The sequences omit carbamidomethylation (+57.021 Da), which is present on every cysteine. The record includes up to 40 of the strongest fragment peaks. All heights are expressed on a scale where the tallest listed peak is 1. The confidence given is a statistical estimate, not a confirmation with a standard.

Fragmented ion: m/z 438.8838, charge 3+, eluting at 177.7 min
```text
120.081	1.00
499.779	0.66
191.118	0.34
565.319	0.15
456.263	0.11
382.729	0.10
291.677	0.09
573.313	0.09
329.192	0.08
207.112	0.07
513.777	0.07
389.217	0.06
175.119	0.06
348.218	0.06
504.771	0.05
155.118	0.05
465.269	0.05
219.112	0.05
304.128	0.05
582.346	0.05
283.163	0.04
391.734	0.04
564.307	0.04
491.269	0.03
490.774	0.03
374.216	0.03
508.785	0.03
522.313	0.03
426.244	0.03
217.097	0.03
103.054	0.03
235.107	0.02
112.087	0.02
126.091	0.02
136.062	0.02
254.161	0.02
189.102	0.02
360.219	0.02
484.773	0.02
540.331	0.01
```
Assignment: AFS(ph)FSLPRPGR 60%; AFSFS(ph)LPRPGR 35%
Taxon: Homo sapiens
Measured neutral mass: 1313.630 Da
Annotation (first sequence): imm(R-17) 112.087 | imm(F) 120.081 | y1 175.119 | a2 191.118 | int FS-28 207.112 | int FS-18 217.097 | b2 219.112 | int FS 235.107 | int PR 254.161 | y5-17^2 283.163 | y5^2 291.677 | y3 329.192 | y6^2 348.218 | y7-18^2 382.729 | y7^2 391.734 | y8-18^2 456.263 | y8^2 465.269 | y9-98^2 499.779 | y5-17 565.319 | y10-98^2 573.313 | y5 582.346

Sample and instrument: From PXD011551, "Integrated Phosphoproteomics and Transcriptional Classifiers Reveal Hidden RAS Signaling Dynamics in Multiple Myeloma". The sample was taken from Homo sapiens. Conditions of this sample: health: multiple myeloma; strain: AMO-1; extract: phosphopeptide enrichment (Fe3+-IMAC). Proteolysis was carried out with trypsin. Spectra were acquired by HCD fragmentation; the instrument was Q Exactive Plus.